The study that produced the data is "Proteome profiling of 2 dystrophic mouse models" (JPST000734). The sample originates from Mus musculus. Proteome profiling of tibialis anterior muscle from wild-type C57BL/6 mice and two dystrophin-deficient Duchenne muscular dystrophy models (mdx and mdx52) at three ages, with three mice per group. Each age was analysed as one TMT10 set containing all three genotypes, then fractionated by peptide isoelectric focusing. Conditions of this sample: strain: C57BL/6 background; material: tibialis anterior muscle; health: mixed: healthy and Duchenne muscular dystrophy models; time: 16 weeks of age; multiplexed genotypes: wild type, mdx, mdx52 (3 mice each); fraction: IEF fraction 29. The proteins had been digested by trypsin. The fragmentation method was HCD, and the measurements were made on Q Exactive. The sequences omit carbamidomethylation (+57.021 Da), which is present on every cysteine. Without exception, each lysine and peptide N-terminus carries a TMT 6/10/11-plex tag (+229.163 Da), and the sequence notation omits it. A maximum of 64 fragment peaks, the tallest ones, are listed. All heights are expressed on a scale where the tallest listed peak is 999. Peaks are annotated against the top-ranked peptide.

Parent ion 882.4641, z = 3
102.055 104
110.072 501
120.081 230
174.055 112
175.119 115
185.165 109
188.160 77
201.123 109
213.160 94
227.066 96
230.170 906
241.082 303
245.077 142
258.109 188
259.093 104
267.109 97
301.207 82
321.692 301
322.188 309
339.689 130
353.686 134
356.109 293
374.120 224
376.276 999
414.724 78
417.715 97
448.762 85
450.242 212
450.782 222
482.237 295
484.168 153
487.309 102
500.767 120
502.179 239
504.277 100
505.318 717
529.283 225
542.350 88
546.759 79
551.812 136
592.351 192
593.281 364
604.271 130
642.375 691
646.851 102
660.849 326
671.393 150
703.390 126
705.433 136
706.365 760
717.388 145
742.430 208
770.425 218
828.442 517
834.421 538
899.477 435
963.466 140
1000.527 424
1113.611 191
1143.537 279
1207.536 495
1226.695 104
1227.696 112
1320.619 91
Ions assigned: 376.276 y_1 +K, 505.318 y_2 +E, 642.375 y_3 +H, 321.692 y_3^2, 828.442 y_5 +GE, 414.724 y_5^2, 899.477 y_6 +A, 450.242 y_6^2, 1000.527 y_7 +T, 500.767 y_7^2, 1113.611 y_8 +L, 1226.695 y_9 +L, 593.281 b_3 +SM[Oxidation]E, 706.365 b_4 +I, 834.421 b_5 +Q, 963.466 b_6 +E, 1207.536 b_8 +ED, 1320.619 b_9 +I, 487.309 y_2-H2O, 529.283 b_3-CH4SO, 770.425 b_5-CH4SO, 1143.537 b_8-CH4SO, 185.165 internal IV-CO, 213.160 internal IV, 227.066 internal ED-H2O, 241.082 internal EE-H2O, 245.077 internal ED, 258.109 internal QE, 259.093 internal EE, 267.109 internal EH, 356.109 internal EED-H2O, 374.120 internal EED, 502.179 internal QEED, 102.055 E immonium, 110.072 H immonium, 230.170 whole tag, 1227.696 y_9 isotope
Proposed sequence: SM[Oxidation]EIQEEDIVLLTAGEHEK (99%)
Modified residues: oxidation on M2
Formula: C108[13C]8H191N25[15N]2O40S
Monoisotopic mass: 2644.3671 Da
Intensity explained: 74%
Species: Mus musculus
Measured neutral mass: 2644.370 Da
Residues the ladder does not order: S1-E3, E7-D8, G15-E16